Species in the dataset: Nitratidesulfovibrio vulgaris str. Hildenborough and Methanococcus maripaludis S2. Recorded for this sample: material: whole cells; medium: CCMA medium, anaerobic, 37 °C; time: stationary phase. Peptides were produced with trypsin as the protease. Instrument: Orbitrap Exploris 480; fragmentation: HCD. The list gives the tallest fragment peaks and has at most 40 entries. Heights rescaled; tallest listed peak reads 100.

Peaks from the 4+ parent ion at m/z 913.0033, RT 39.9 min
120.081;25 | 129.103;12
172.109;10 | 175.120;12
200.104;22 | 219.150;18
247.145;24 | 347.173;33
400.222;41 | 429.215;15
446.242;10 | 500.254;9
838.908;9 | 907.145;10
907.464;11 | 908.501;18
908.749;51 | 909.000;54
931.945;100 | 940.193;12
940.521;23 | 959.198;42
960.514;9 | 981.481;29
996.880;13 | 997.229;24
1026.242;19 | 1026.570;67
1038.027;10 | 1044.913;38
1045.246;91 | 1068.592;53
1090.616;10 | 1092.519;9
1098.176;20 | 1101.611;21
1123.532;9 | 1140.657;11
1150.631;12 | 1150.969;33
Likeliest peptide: QAFVAGSIGPTGHFVKPLGEVEPAALVAAFREQVR
Reliability: fairly confident
Close rivals: none
Modified residues: none
Molecular formula: C167H262N46O46
Precursor error: +7.2 ppm
Explained intensity: 69%
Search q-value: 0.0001
Protein: Methionine synthase (DVU_1585, Q72BP9)
Position in protein: 100-134
Taxon: Nitratidesulfovibrio vulgaris
Marked peaks: 175.120 [y(1)], 1026.570 [y(19) 2+], 1090.616 [y(20) 2+], 940.193 [y(26) 3+], 959.198 [y(27) 3+], 996.880 [y(28) 3+], 1044.913 [y(30) 3+], 1068.592 [y(31) 3+], 1101.611 [y(32) 3+], 1150.631 [y(33) 3+], 200.104 [b(2)], 347.173 [b(3)], 446.242 [b(4)], 429.215 [b(4)-NH3], 500.254 [b(5)-NH3], 172.109 [a(2)], 908.501 [precursor-H2O 4+], 908.749 [precursor-NH3 4+], 219.150 [int(FV-CO)], 247.145 [int(FV)], 120.081 [F immonium], 909.000 [precursor-NH3 4+ isotope], 940.521 [y(26) 3+ isotope], 1045.246 [y(30) 3+ isotope], 1150.969 [y(33) 3+ isotope]